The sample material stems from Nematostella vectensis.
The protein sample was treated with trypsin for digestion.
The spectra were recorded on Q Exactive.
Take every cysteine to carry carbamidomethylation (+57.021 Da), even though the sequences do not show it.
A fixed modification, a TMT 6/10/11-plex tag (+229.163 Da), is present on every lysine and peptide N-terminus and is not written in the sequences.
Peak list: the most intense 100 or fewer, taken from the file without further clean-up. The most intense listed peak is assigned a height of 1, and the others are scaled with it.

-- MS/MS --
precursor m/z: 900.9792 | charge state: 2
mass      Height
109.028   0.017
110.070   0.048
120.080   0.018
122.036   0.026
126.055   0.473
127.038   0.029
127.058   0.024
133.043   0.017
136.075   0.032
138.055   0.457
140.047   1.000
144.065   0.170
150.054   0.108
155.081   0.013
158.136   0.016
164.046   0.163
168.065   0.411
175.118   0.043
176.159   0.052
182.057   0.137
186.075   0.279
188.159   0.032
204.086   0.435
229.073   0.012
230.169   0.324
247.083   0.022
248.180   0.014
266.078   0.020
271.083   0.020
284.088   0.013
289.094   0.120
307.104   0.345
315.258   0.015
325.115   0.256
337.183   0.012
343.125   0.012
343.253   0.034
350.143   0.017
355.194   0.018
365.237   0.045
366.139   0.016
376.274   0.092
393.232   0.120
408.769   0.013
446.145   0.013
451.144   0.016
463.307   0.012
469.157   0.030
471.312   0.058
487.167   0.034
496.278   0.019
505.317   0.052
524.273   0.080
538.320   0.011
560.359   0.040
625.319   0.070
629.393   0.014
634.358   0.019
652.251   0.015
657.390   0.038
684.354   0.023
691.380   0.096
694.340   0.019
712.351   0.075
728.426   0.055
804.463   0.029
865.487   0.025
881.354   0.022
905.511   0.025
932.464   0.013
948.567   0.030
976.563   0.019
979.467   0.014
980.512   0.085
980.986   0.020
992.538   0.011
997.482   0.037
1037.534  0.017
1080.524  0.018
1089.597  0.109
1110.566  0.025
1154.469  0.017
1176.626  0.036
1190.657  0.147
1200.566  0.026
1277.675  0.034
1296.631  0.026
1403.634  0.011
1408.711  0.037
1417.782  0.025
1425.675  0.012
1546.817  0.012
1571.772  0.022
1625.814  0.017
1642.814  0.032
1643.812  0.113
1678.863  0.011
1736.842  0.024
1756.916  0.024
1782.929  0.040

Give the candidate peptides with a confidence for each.
YMTSPSTIGEEK 0.99

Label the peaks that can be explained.
136.075: imm. Y
230.169: whole tag
365.237: a(1)
376.274: y(1)
393.232: b(1)
496.278: a(2)
505.317: y(2)
524.273: b(2)
625.319: b(3)
634.358: y(3)
684.354: a(4)
691.380: y(4)
694.340: b(4)-H2O
712.351: b(4)
804.463: y(5)
905.511: y(6)
979.467: b(7)-H2O
992.538: y(7)
997.482: b(7)
1089.597: y(8)
1110.566: b(8)
1176.626: y(9)
1277.675: y(10)
1296.631: b(10)
1408.711: y(11)
1425.675: b(11)

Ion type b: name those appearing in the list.
b1, b2, b3, b4, b7, b8, b10 and b11.

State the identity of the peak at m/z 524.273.
The peak at m/z 524.273 is the ion b(2), which here means the first 2 residues (YM), charge 1+.

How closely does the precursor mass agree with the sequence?
The computed m/z is 900.9763; the error is therefore +3.2 ppm.

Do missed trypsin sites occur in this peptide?
No site was missed.